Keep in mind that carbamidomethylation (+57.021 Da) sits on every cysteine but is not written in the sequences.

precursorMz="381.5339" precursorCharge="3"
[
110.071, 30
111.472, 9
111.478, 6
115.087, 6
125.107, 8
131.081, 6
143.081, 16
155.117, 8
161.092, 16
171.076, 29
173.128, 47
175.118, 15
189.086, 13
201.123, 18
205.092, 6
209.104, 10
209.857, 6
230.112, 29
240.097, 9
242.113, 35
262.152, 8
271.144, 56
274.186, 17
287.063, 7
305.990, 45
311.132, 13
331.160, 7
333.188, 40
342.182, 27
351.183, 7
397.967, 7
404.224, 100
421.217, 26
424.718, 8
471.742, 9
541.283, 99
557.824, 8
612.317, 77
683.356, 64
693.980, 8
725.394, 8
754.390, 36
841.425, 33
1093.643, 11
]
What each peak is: 404.224 -> y4 | 541.283 -> y5 | 612.317 -> y6 | 683.356 -> y7 | 271.144 -> y5^2 | 173.128 -> a2 | 333.188 -> y3 | 754.390 -> y8 | 841.425 -> y9 | 110.071 -> imm. H | 171.076 -> int. ST-H2O | 230.112 -> int. SAA | 342.182 -> y7^2 | 421.217 -> y9^2 | 201.123 -> b2 | 143.081 -> int. AA | 161.092 -> int. ST-CO | 175.118 -> y1 | 189.086 -> int. ST | 209.104 -> int. AH | 471.742 -> y10^2 | 262.152 -> y2 | 331.160 -> int. TSAA | 115.087 -> int. AA-CO
Peptide call: LSTSAAAHAASR
Posterior probability: 0.99
Runners-up: -
Calculated monoisotopic mass: 1141.5840 Da; Error: -3.6 ppm; Matched intensity: 78%; Bonds covered: 10 of 11; Protein's organism: Homo sapiens; Measured neutral mass: 1141.580 Da; Residues the ladder does not order: L1-S2

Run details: Organism of origin: Homo sapiens. Fragmentation type: HCD.